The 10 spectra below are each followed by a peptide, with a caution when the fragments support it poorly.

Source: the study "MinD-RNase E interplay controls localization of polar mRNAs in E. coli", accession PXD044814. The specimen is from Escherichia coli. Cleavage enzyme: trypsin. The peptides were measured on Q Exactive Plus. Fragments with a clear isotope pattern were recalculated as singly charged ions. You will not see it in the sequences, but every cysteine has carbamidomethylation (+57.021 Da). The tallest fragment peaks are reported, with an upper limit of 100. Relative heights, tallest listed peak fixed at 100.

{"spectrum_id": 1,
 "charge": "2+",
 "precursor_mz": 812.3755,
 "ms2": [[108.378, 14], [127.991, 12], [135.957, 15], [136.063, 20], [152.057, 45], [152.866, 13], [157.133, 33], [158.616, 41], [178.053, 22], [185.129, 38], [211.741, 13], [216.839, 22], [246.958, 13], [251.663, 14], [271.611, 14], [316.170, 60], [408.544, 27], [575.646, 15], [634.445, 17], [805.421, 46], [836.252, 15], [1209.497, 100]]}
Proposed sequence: AIMVCDEPSTMELK (prob. 90%)
Modifications: only the fixed ones; Elemental formula: C67H114N16O24S3; Precursor mass error: +0.6 ppm; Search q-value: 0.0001
Identified fragments: 157.133 a(2); 185.129 b(2); 316.170 b(3); 805.421 y(7); 1209.497 y(10)

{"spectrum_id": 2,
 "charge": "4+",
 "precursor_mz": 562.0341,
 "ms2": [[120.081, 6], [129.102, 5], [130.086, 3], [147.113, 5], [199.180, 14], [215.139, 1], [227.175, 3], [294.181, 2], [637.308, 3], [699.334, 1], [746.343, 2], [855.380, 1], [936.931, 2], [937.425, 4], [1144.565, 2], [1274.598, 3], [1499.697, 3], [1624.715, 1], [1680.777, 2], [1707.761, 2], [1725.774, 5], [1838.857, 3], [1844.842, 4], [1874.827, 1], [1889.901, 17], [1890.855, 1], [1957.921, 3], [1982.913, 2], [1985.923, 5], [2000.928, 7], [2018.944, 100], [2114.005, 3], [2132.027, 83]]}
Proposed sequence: ILESFRPEERFPMMSTFK (prob. 90%)
Modifications: none; Elemental formula: C102H157N25O28S2; Precursor mass error: +0.1 ppm; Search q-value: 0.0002
Identified fragments: 120.081 imm F; 129.102 y(1)-H2O; 130.086 y(1)-NH3; 147.113 y(1); 199.180 a(2); 227.175 b(2); 294.181 y(2); 637.308 y(10)^2+; 1144.565 y(9); 1499.697 y(12); 1889.901 y(15); 2000.928 y(16)-H2O; 2018.944 y(16); 2114.005 y(17)-H2O; 2132.027 y(17)

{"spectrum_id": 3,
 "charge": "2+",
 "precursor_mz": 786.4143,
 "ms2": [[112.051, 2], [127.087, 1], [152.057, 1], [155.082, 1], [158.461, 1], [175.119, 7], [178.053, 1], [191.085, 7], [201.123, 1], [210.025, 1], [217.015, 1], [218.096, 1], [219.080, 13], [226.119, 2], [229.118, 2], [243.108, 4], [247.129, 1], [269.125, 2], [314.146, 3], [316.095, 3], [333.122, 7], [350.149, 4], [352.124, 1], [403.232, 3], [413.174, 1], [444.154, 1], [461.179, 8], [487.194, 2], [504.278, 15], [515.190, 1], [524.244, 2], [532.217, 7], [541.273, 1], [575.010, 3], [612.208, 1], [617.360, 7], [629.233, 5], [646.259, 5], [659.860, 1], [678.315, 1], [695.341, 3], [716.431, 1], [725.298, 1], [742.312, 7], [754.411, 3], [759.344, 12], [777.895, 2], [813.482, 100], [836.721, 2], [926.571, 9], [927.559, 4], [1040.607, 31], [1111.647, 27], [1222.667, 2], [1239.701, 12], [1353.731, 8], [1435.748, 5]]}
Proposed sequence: M[+15.9949]ANQANIPVITLDR (prob. 99%)
Modifications: oxidation on M1; Elemental formula: C66H114N20O22S; Precursor mass error: +0.2 ppm; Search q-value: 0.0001
Identified fragments: 155.082 b(2)-CH4SO; 175.119 y(1); 191.085 a(2); 201.123 internal LD-CO; 219.080 b(2); 229.118 internal LD; 243.108 internal NQ; 269.125 b(3)-CH4SO; 314.146 internal ANQ; 316.095 b(3)-NH3; 333.122 b(3); 403.232 y(3); 444.154 b(4)-NH3; 461.179 b(4); 504.278 y(4); 515.190 b(5)-NH3; 532.217 b(5); 617.360 y(5); 629.233 b(6)-NH3; 646.259 b(6); 695.341 b(7)-CH4SO; 716.431 y(6); 742.312 b(7)-NH3; 754.411 precursor-CH4SO^2+; 759.344 b(7); 777.895 precursor-NH3^2+; 813.482 y(7); 926.571 y(8); 1040.607 y(9); 1111.647 y(10); 1222.667 y(11)-NH3; 1239.701 y(11)

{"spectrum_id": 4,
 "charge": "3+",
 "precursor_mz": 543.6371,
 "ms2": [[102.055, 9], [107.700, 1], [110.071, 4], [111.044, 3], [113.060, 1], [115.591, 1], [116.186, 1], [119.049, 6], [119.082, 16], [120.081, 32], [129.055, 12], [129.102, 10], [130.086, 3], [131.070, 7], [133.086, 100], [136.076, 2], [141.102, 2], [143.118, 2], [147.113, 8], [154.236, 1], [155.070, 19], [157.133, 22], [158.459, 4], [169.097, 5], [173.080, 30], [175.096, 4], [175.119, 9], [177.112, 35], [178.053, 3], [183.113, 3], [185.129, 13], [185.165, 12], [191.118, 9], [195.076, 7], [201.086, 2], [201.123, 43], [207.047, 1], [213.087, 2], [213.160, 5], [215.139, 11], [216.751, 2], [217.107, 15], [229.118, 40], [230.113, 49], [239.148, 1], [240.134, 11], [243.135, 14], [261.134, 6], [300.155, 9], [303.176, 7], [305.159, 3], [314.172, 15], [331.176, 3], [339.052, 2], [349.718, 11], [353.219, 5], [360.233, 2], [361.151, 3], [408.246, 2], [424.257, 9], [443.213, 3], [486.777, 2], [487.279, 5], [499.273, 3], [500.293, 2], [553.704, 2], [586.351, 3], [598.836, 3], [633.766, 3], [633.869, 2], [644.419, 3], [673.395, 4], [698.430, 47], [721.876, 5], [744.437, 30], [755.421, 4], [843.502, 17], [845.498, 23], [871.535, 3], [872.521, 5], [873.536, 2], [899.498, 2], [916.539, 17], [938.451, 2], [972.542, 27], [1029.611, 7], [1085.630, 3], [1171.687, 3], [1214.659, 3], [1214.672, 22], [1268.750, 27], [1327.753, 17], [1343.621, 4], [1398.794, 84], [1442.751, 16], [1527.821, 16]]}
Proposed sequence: TQMPAALAFPLQGKR (prob. 99%)
Modifications: none; Elemental formula: C73H121N21O19S; Precursor mass error: +1.6 ppm; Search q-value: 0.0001
Identified fragments: 120.081 imm F; 175.119 y(1); 213.087 b(2)-NH3; 230.113 b(2); 240.134 internal PAA; 349.718 y(6)^2+; 353.219 internal PAAL; 360.233 y(3); 361.151 b(3); 424.257 internal PAALA; 586.351 y(11)^2+; 698.430 y(6); 845.498 y(7); 899.498 y(8)-NH3; 916.539 y(8); 1029.611 y(9); 1171.687 y(11); 1268.750 y(12); 1527.821 y(14)

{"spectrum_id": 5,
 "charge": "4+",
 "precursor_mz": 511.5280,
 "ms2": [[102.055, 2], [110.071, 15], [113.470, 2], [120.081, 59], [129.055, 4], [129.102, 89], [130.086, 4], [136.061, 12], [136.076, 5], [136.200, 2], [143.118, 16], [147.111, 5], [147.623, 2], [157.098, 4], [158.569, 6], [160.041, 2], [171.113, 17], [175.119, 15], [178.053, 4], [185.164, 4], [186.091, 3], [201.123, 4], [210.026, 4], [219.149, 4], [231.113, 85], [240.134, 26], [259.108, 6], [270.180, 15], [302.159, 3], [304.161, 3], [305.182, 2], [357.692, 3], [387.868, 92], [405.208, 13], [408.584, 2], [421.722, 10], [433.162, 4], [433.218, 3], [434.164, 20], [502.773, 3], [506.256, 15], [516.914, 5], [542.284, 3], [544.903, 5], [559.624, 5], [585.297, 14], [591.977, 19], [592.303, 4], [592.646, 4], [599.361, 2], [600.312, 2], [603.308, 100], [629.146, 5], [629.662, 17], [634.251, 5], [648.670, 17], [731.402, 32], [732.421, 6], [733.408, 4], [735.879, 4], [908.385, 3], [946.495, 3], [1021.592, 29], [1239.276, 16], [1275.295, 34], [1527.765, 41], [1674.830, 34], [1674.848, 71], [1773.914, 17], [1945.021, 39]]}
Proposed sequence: VGIVFGGKSAEHEVSLQSAK (prob. 90%)
Modifications: none; Elemental formula: C90H147N25O29; Precursor mass error: +1.6 ppm; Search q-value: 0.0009
Identified fragments: 102.055 imm E; 110.071 imm H; 120.081 imm F; 129.102 a(2); 130.086 y(1)-NH3; 147.111 y(1); 157.098 b(2); 201.123 y(2)-NH3; 270.180 b(3); 305.182 y(3); 591.977 y(17)^3+; 629.662 y(18)^3+; 648.670 y(19)^3+; 732.421 y(7); 735.879 y(14)^2+; 1527.765 y(15); 1674.848 y(16); 1773.914 y(17)

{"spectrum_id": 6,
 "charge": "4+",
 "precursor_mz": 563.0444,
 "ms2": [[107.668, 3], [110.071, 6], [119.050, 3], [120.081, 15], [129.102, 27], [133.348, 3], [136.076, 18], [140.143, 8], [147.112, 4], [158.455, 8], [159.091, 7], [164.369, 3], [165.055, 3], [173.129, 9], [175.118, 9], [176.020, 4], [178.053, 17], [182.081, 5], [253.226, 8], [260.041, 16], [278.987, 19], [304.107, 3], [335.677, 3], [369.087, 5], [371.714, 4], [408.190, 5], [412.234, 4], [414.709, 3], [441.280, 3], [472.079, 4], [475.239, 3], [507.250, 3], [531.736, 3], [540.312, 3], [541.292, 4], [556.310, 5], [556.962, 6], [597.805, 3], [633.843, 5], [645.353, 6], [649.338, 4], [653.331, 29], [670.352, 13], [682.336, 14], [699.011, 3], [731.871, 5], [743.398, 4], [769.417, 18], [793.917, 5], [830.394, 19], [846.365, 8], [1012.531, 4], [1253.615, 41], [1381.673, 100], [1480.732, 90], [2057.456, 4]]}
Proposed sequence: GGKVVDNVVQTMRDISTSSQK (prob. 90%)
Modifications: none; Elemental formula: C92H161N29O34S; Precursor mass error: +0.2 ppm; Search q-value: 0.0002
Identified fragments: 129.102 y(1)-H2O; 147.112 y(1); 335.677 b(7)^2+; 441.280 b(5); 556.310 b(6); 653.331 b(7)-NH3; 670.352 b(7); 682.336 y(12)-H2O^2+; 731.871 y(13)-H2O^2+; 769.417 b(8); 1253.615 y(11); 1381.673 y(12); 1480.732 y(13)

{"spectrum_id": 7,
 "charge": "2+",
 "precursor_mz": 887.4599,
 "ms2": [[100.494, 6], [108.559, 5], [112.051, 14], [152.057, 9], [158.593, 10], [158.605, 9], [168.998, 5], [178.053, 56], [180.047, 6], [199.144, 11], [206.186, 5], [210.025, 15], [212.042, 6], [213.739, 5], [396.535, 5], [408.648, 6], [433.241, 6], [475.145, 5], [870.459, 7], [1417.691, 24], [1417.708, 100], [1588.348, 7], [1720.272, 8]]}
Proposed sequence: VVASPGQGQQFEIQASK (prob. 60%); alternatively other (prob. 40%)
Identified fragments: 199.144 b(2); 433.241 y(4); 1417.708 y(13)

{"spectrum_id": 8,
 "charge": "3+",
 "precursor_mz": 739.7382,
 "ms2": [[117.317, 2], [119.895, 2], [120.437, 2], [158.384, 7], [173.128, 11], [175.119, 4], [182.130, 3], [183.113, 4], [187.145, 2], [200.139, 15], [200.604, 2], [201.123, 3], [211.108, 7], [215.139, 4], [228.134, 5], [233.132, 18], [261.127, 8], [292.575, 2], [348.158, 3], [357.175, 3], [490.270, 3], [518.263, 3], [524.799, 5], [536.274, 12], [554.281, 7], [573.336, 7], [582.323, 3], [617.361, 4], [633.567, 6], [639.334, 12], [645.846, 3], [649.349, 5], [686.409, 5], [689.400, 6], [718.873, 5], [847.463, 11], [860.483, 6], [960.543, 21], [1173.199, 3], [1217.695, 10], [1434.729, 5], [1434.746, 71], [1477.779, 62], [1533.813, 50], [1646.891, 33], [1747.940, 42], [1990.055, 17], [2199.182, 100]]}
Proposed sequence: QVELTLVGSSTELDKSLIER (prob. 99%)
Modifications: none; Elemental formula: C95H165N25O35; Precursor mass error: +1.3 ppm; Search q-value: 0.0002
Identified fragments: 173.128 internal SL-CO; 175.119 y(1); 183.113 internal SL-H2O; 187.145 internal LT-CO; 200.139 a(2); 201.123 internal SL; 211.108 b(2)-NH3; 215.139 internal LT; 228.134 b(2); 357.175 b(3); 554.281 b(5)-NH3; 617.361 y(5); 645.846 y(11)^2+; 860.483 y(7); 1434.746 y(13); 1533.813 y(14); 1646.891 y(15); 1747.940 y(16); 1990.055 y(18)

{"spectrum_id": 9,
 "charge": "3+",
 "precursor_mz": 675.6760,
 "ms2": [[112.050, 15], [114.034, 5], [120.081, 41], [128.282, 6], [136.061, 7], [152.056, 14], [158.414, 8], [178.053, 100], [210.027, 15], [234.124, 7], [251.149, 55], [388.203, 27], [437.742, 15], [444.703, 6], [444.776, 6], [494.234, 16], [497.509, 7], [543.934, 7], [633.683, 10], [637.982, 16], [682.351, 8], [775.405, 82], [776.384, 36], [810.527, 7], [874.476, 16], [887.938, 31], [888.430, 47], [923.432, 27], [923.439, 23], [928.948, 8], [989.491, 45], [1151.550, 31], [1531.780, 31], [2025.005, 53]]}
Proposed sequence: LHGGEPANFLDVGGGATKER (prob. 90%)
Modifications: none; Elemental formula: C87H137N27O29; Precursor mass error: -0.7 ppm; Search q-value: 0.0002
Identified fragments: 120.081 imm F; 251.149 b(2); 388.203 y(8)^2+; 437.742 y(9)^2+; 494.234 b(5); 637.982 y(19)^3+; 682.351 y(13)^2+; 775.405 y(8); 874.476 y(9); 887.938 y(18)^2+; 923.439 b(9); 989.491 y(10); 1151.550 b(11); 1531.780 y(15); 2025.005 precursor

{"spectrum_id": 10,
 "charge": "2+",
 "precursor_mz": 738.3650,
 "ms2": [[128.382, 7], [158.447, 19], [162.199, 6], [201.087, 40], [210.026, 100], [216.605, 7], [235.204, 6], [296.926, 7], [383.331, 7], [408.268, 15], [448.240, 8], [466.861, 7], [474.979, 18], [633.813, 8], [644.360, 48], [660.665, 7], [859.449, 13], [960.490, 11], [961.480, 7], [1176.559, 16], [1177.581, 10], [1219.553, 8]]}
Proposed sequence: EAVDTTSQPVATEK (prob. 90%)
Modifications: none; Elemental formula: C61H102N16O26; Precursor mass error: +0.2 ppm; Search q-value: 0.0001
Identified fragments: 201.087 b(2); 448.240 y(4); 644.360 y(6); 859.449 y(8); 960.490 y(9); 1176.559 y(11)